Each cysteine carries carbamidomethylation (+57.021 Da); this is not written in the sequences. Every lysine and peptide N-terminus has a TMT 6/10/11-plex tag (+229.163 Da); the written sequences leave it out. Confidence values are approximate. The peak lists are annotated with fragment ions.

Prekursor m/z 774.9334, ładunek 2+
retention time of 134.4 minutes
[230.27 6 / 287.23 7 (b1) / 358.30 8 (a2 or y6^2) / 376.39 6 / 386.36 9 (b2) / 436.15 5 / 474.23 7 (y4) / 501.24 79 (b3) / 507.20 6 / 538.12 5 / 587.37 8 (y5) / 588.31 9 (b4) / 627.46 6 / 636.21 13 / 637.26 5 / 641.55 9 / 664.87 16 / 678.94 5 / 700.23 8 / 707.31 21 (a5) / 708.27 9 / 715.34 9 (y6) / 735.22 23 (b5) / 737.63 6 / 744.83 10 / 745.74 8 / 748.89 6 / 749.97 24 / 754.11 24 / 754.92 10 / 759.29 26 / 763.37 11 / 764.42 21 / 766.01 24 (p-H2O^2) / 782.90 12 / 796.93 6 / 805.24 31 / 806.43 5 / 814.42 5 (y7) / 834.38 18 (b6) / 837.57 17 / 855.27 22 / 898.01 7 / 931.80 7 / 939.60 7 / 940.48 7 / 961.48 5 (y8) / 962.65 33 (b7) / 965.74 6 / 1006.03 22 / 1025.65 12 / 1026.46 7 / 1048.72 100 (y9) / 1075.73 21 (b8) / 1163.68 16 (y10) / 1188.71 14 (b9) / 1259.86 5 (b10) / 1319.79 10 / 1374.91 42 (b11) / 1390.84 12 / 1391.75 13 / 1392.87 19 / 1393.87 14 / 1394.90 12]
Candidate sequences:
1. GVDSFVQILADR, probability 0.99
Mods: only the fixed ones; Elemental formula: C66[13C]4H114N17[15N]O21; Theoretical neutral mass: 1547.8510 Da; Explained intensity: 49%; Bonds covered: 11 of 11; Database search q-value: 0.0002; Protein: General vesicular transport factor (PAPYR_4692, A0ABQ8UJJ9); Location: 142-153; Taxon: Paratrimastix pyriformis; Order taken from the database: none

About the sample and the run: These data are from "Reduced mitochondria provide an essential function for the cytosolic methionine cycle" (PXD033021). The sample is from Paratrimastix pyriformis. Experimental condition: material: cells; tmt channels: differential centrifugation subcellular fractions (LOPIT). Protein cleavage by trypsin. Precursors were fragmented using CID; instrument: Orbitrap Fusion. The fragment scans are low resolution (about ±0.5 m/z).